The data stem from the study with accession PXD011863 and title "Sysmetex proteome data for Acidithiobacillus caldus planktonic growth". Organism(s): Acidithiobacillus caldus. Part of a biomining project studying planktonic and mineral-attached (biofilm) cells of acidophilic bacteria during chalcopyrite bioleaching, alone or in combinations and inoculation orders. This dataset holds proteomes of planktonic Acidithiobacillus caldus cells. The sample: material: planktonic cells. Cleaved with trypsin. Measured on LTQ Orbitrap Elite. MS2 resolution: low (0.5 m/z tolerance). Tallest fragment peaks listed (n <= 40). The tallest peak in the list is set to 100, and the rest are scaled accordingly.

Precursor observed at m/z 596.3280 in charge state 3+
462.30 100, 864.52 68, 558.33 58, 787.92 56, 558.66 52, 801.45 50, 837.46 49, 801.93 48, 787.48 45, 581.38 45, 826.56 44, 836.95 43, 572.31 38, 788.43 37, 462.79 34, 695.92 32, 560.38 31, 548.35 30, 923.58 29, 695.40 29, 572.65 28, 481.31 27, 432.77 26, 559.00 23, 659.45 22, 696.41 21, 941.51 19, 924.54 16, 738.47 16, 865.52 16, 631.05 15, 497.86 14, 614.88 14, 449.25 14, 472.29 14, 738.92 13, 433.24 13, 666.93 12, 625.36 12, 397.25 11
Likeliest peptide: DRPLVPDAPPAVPSLDK
How sure: probable
Formula: C80H131N21O25
Calculated monoisotopic mass: 1785.9625 Da
Intensity explained: 42%
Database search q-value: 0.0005
Source protein: ATP-dependent RNA helicase DeaD (deaD, A0A1E7YSS2)
Protein's organism: Acidithiobacillus caldus
Explained peaks: 397.25 is b7 2+, 432.77 is b8 2+, 462.30 is y4, 472.29 is b9-H2O 2+, 481.31 is b9 2+, 497.86 is y10 2+, 558.33 is y16 3+, 581.38 is b5, 614.88 is b12 2+, 826.56 is y8, 836.95 is y16 2+, 864.52 is b8, 865.52 is b8 isotope, 923.58 is y9, 924.54 is y9 isotope